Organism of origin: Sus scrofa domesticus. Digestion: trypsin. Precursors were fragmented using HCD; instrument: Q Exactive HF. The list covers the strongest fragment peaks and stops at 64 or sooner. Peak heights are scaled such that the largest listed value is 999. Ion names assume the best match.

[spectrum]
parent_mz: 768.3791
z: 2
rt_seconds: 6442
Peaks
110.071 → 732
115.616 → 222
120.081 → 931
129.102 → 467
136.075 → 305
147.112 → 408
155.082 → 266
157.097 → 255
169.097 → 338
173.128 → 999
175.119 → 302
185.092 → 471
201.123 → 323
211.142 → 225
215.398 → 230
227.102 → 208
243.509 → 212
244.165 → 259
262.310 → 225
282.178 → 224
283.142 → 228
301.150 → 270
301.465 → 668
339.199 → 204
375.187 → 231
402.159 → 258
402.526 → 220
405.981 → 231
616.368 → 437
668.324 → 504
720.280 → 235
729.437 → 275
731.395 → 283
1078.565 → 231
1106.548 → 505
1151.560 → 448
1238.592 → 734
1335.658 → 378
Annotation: y1+ (147.112); y5+ (616.368); y6+ (731.395); y10+ (1151.560); y11+ (1238.592); y12+ (1335.658); y12++ (668.324); b2+ (201.123); y1-H2O+ (129.102); a2+ (173.128); immonium F (120.081)
Candidate: SIPSGSFEDLENLK [strong]
Chemical formula: C67H106N16O25
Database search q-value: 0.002